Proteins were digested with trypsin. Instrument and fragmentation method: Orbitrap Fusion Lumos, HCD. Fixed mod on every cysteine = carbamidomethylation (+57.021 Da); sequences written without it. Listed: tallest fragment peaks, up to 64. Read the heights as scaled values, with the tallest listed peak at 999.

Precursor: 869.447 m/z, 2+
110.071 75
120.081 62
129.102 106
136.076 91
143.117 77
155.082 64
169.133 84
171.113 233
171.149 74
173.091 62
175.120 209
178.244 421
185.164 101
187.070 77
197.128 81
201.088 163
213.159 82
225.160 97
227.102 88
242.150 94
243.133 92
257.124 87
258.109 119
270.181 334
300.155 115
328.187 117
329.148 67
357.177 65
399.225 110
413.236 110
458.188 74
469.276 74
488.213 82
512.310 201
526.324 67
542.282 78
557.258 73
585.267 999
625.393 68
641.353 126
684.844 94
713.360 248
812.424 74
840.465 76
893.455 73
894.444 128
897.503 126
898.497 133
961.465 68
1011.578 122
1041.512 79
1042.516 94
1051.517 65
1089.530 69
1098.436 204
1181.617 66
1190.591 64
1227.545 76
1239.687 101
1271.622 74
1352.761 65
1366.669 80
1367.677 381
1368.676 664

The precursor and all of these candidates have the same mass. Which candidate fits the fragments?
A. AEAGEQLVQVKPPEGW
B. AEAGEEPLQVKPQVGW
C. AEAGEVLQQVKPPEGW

Candidate C, AEAGEVLQQVKPPEGW. Counting the matched b and y ions gives 7 for A, 3 for B and 9 for C.

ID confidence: very high, 99%
Fragment ions: 173.091 a2+, 201.088 b2+, 258.109 internal EAG, 329.148 b4+, 357.177 internal AGEV, 399.225 internal GEVL, 458.188 b5+, 469.276 internal VLQQ, 488.213 y4+, 557.258 b6+, 585.267 y5+, 713.360 y6+, 812.424 y7+, 1051.517 y9-NH3+, 1181.617 y10+